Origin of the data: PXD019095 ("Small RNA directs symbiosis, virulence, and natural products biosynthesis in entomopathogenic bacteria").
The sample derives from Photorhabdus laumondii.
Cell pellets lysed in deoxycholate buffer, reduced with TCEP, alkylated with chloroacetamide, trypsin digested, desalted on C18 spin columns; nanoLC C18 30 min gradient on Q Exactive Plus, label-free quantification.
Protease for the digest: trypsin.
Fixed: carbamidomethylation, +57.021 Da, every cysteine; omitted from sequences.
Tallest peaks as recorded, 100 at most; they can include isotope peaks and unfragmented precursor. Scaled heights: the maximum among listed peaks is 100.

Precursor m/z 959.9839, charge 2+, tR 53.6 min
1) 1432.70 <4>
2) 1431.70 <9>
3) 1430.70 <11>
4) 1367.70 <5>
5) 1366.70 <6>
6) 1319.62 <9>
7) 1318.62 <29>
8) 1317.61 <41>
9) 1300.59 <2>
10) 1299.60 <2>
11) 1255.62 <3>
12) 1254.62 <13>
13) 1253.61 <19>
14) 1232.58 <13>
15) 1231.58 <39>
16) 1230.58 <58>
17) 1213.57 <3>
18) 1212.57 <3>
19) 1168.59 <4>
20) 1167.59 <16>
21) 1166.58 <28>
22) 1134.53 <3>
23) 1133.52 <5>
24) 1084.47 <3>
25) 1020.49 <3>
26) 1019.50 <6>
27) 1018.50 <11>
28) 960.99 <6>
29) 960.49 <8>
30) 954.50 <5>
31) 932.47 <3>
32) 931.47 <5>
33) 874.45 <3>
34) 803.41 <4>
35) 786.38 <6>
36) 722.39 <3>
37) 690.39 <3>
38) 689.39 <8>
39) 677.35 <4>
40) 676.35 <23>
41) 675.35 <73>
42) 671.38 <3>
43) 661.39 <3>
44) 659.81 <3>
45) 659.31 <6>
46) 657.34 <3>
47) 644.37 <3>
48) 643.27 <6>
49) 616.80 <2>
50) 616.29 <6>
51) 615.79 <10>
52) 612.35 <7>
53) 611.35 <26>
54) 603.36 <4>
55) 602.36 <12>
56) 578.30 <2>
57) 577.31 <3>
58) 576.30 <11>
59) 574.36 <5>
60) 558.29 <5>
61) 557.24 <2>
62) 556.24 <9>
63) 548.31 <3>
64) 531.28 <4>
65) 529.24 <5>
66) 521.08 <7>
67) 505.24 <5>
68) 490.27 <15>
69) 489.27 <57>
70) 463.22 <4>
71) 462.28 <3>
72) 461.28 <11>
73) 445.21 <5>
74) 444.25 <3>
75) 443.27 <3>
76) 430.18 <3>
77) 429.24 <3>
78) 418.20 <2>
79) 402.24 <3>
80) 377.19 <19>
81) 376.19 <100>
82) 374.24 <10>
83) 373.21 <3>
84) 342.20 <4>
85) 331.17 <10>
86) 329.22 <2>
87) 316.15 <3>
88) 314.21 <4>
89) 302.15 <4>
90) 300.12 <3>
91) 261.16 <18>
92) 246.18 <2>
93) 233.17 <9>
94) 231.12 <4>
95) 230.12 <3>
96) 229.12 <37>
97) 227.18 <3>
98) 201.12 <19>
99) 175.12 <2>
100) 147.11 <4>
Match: DIFLLSPDSGAQPGM(ox)QVK (near certain)
Formula: C84H135N21O28S
Calculated mass: 1917.9506 Da
Precursor mass error: +1.4 ppm
Matched intensity: 88%
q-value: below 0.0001
Protein: Methionine--tRNA ligase (metG, Q7N6J6)
Order taken from the database: D1-I2, G14-M15
Fragment ions:
mz,ion
147.11,y1
201.12,a2
227.18,LL internal
229.12,b2
230.12,b2 M+1
233.17,IF-CO internal
246.18,y2
261.16,IF internal
300.12,SPD internal
314.21,LLS internal
374.24,y3
376.19,b3
377.19,b3 M+1
430.18,QPGM(ox) internal
461.28,a4
462.28,a4 M+1
489.27,b4
490.27,b4 M+1
529.24,PGM(ox)QV internal
556.24,PDSGAQ internal
557.24,PDSGAQ internal M+1
574.36,a5
578.30,y5
602.36,b5
603.36,b5 M+1
611.35,y6-CH4SO
612.35,y6-CH4SO M+1
615.79,y12^2
616.29,y12^2 M+1
616.80,y12^2 M+2
659.31,y13^2
659.81,y13^2 M+1
661.39,a6
671.38,b6-H2O
675.35,y6
676.35,y6 M+1
677.35,y6 M+2
689.39,b6
690.39,b6 M+1
786.38,y7-NH3
803.41,y7
874.45,y8
931.47,y9
932.47,y9 M+1
954.50,y10-CH4SO
1018.50,y10
1019.50,y10 M+1
1020.49,y10 M+2
1133.52,y11
1134.53,y11 M+1
1166.58,y12-CH4SO
1167.59,y12-CH4SO M+1
1168.59,y12-CH4SO M+2
1212.57,y12-H2O
1213.57,y12-H2O M+1
1230.58,y12
1231.58,y12 M+1
1232.58,y12 M+2
1253.61,y13-CH4SO
1254.62,y13-CH4SO M+1
1255.62,y13-CH4SO M+2
1299.60,y13-H2O
1300.59,y13-H2O M+1
1317.61,y13
1318.62,y13 M+1
1319.62,y13 M+2
1366.70,y14-CH4SO
1367.70,y14-CH4SO M+1
1430.70,y14
1431.70,y14 M+1
1432.70,y14 M+2